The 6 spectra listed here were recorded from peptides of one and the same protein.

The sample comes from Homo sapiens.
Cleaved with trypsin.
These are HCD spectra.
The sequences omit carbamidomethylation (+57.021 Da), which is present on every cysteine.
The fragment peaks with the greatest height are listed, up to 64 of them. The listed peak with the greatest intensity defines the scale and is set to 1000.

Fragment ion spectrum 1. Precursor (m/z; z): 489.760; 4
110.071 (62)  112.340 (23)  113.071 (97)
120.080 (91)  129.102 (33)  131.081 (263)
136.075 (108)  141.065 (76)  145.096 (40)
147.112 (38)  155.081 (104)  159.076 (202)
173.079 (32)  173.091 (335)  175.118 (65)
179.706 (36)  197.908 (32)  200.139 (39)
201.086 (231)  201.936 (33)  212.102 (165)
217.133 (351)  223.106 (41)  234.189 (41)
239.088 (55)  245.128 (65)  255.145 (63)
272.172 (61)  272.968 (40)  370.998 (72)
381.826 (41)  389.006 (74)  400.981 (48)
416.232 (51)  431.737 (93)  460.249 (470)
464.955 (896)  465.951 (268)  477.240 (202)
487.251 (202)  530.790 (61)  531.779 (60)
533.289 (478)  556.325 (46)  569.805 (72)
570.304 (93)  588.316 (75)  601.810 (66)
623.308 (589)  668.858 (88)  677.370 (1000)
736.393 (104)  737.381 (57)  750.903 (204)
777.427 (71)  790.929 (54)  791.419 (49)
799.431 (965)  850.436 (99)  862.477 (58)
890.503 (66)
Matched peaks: 175.12 y(1) | 272.17 y(2) | 460.25 y(4) | 623.31 y(5) | 736.39 y(6) | 850.44 y(7) | 677.37 y(11)^2 | 750.90 y(12)^2 | 799.43 y(13)^2 | 533.29 y(13)^3 | 159.08 b(2) | 255.15 y(2)-NH3 | 668.86 y(11)-NH3^2 | 141.07 b(2)-H2O | 212.10 b(3)-H2O | 601.81 b(11)-H2O^2 | 131.08 a(2) | 145.10 int(TA-CO) | 155.08 int(TA-H2O) | 173.09 int(TA) | 201.09 int(AE) | 217.13 int(PF-CO) | 245.13 int(PF) | 110.07 Imm-H | 120.08 Imm-F | 136.08 Imm-Y
Match: GTAEPFPRLHNLYSTPR (confidence 0.90)

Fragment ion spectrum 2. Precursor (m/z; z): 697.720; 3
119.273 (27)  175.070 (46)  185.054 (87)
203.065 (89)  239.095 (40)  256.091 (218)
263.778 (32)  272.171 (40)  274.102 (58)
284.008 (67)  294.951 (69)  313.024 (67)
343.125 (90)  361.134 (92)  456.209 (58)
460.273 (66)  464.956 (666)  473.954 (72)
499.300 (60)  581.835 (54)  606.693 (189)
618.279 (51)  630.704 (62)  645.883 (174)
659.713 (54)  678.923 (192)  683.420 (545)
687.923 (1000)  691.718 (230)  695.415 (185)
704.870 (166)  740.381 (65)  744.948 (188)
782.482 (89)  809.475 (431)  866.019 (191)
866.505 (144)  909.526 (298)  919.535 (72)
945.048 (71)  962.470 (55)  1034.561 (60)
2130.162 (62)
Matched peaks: 272.17 y(2) | 499.30 y(4) | 683.42 y(6) | 782.48 y(7) | 919.54 y(8) | 460.27 y(8)^2 | 1034.56 y(9) | 581.84 y(10)^2 | 645.88 y(11)^2 | 695.42 y(12)^2 | 744.95 y(13)^2 | 809.48 y(14)^2 | 866.02 y(15)^2 | 909.53 y(16)^2 | 945.05 y(17)^2 | 203.07 b(2) | 274.10 b(3) | 361.13 b(4) | 704.87 b(13)^2 | 740.38 b(14)^2 | 185.05 b(2)-H2O | 256.09 b(3)-H2O | 343.13 b(4)-H2O | 456.21 b(5)-H2O | 175.07 a(2) | 691.72 precursor-H2O^3
Match: DSASLEVVKKDHVALQVPR (confidence 0.99)

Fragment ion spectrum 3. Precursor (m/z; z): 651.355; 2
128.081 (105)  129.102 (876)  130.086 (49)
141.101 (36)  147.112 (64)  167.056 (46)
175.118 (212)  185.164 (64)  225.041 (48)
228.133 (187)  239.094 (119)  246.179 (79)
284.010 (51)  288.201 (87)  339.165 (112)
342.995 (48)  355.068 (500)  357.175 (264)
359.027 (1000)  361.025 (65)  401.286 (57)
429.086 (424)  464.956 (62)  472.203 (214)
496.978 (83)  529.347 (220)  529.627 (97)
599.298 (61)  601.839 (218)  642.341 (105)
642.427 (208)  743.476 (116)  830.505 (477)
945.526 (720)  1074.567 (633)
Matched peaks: 175.12 y(1) | 288.20 y(2) | 401.29 y(3) | 529.35 y(4) | 642.43 y(5) | 743.48 y(6) | 830.51 y(7) | 945.53 y(8) | 1074.57 y(9) | 601.84 y(10)^2 | 228.13 b(2) | 357.18 b(3) | 472.20 b(4) | 339.17 b(3)-H2O | 642.34 precursor-H2O^2
Match: [Acetyl]-GKEDSTLQLLR (confidence 0.99)

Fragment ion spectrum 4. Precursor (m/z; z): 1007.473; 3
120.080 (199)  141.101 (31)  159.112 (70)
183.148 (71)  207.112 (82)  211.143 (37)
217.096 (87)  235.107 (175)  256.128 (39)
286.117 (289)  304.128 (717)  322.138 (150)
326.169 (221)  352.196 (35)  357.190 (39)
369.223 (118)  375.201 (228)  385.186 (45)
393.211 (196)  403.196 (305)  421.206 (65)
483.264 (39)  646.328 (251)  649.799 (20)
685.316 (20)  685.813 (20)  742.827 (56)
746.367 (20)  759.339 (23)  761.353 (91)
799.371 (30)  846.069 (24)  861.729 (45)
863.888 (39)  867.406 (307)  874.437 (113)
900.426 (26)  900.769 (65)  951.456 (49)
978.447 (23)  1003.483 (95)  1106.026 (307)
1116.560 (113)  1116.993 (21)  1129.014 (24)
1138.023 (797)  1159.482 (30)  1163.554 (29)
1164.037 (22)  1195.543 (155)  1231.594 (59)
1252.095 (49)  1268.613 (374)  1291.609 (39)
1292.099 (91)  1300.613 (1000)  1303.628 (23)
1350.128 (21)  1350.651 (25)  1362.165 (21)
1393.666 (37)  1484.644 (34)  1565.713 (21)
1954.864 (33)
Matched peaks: 369.22 y(3) | 483.26 y(4) | 646.33 y(5) | 761.35 y(6) | 874.44 y(7) | 1003.48 y(8) | 1116.56 y(9) | 1231.59 y(10) | 951.46 y(16)^2 | 1138.02 y(19)^2 | 1195.54 y(20)^2 | 1252.10 y(21)^2 | 1300.61 y(22)^2 | 1350.13 y(23)^2 | 900.43 y(23)^3 | 1393.67 y(24)^2 | 235.11 b(2) | 322.14 b(3) | 421.21 b(4) | 746.37 b(7) | 352.20 y(3)-NH3 | 1106.03 y(19)-CH4SO^2 | 1129.01 y(19)-H2O^2 | 1268.61 y(22)-CH4SO^2 | 1291.61 y(22)-H2O^2 | 1292.10 y(22)-NH3^2 | 217.10 b(2)-H2O | 304.13 b(3)-H2O | 403.20 b(4)-H2O | 207.11 a(2) | 393.21 a(4) | 183.15 int(PL-CO) | 211.14 int(PL) | 326.17 int(PLD) | 120.08 Imm-F
Match: FSSVPLDPM[Oxidation]ERPMSQADLELDYNPPR (confidence 0.90) or FSSVPLDPMERPM[Oxidation]SQADLELDYNPPR (confidence 0.10)
The fragments leave the site open.

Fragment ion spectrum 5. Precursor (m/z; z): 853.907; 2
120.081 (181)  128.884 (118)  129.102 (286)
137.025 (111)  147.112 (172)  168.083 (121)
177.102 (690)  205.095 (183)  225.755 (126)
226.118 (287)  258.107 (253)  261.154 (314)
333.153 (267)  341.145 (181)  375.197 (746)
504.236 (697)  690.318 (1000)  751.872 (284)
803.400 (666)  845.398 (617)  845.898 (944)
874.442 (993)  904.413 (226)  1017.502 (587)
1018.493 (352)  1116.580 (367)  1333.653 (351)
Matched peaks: 147.11 y(1) | 261.15 y(2) | 375.20 y(3) | 504.24 y(4) | 690.32 y(5) | 803.40 y(6) | 874.44 y(7) | 1116.58 y(9) | 751.87 y(12)^2 | 205.10 b(2) | 333.15 b(3) | 904.41 b(8) | 1017.50 b(9) | 129.10 y(1)-H2O | 177.10 a(2) | 845.40 precursor-NH3^2 | 258.11 int(QE) | 120.08 Imm-F | 845.90 precursor-NH3^2+i
Match: GFQEENKALWENNK (confidence 0.99)

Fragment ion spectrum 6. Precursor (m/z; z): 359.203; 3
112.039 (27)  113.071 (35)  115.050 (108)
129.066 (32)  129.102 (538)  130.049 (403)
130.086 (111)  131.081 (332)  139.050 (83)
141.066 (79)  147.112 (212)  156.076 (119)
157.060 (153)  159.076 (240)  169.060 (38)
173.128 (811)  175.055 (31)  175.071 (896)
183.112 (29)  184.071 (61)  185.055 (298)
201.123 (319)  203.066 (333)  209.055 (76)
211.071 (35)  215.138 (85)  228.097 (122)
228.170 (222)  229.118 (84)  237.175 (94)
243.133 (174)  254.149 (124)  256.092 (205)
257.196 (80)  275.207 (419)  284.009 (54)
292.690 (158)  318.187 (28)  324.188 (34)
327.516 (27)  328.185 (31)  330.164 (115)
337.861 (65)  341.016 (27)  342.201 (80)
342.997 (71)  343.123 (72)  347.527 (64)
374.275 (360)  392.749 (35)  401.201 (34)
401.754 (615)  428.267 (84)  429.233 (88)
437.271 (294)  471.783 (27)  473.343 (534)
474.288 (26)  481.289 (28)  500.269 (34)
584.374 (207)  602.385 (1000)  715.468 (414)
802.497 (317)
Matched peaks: 147.11 y(1) | 275.21 y(2) | 374.28 y(3) | 473.34 y(4) | 237.18 y(4)^2 | 602.39 y(5) | 715.47 y(6) | 802.50 y(7) | 401.75 y(7)^2 | 437.27 y(8)^2 | 203.07 b(2) | 129.10 y(1)-H2O | 130.09 y(1)-NH3 | 257.20 y(2)-H2O | 584.37 y(5)-H2O | 292.69 y(5)-H2O^2 | 392.75 y(7)-H2O^2 | 428.27 y(8)-H2O^2 | 471.78 y(9)-H2O^2 | 185.06 b(2)-H2O | 256.09 b(3)-H2O | 343.12 b(4)-H2O | 175.07 a(2) | 131.08 int(SA-CO) | 141.07 int(SA-H2O) | 159.08 int(SA) | 173.13 int(SL-CO) | 183.11 int(SL-H2O) | 201.12 int(SL) | 215.14 int(LE-CO) | 228.17 int(VK) | 229.12 int(EV) | 243.13 int(LE) | 324.19 int(LEV-H2O) | 328.19 int(EVV) | 330.16 int(SLE) | 342.20 int(LEV) | 401.20 int(ASLE) | 429.23 int(SLEV)
Match: DSASLEVVKK (confidence 0.99)

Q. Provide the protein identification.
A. Protein chibby homolog 2 (CBY2, Q8NA61).

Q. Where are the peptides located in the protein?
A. GTAEPFPRLHNLYSTPR (54-70), FSSVPLDPMERPMSQADLELDYNPPR (95-120), DSASLEVVKK (222-231), DSASLEVVKKDHVALQVPR (222-240), GKEDSTLQLLR (241-251), GFQEENKALWENNK (392-405).

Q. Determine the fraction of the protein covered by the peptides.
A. Sequence coverage is 19% (87 of 448 residues).